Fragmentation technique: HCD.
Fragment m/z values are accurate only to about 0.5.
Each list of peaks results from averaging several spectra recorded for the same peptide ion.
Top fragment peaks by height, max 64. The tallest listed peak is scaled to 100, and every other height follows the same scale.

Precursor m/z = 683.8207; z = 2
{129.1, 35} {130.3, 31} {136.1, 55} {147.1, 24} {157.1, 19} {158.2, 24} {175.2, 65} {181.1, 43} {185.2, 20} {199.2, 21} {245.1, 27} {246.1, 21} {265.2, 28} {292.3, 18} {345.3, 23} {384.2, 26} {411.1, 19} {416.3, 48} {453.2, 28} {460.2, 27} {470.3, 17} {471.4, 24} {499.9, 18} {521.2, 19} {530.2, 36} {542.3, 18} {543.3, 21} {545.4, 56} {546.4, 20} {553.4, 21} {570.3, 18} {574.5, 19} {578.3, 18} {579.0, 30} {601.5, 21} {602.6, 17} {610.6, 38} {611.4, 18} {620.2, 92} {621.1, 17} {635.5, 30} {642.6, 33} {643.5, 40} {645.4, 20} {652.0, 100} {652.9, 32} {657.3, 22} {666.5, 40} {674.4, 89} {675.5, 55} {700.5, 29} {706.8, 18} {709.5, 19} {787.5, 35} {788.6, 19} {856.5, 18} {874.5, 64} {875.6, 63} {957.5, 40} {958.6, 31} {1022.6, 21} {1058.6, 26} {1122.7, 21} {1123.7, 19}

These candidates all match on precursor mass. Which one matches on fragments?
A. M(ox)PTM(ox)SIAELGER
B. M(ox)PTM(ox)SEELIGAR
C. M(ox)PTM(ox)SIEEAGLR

Which one? C, M(ox)PTM(ox)SIEEAGLR. The matched b and y ions number 7 for A, 9 for B and 11 for C.

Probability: 99%
Peak labels: 157.1 is y_1-18, 158.2 is y_1-17, 175.2 is y_1, 245.1 is b_2, 345.3 is y_3, 416.3 is y_4, 545.4 is y_5, 546.4 is y_5 iso1, 610.6 is y_11^2, 674.4 is y_6, 787.5 is y_7, 788.6 is y_7 iso1, 856.5 is y_8-18, 874.5 is y_8, 1122.7 is y_10, 1123.7 is y_10 iso1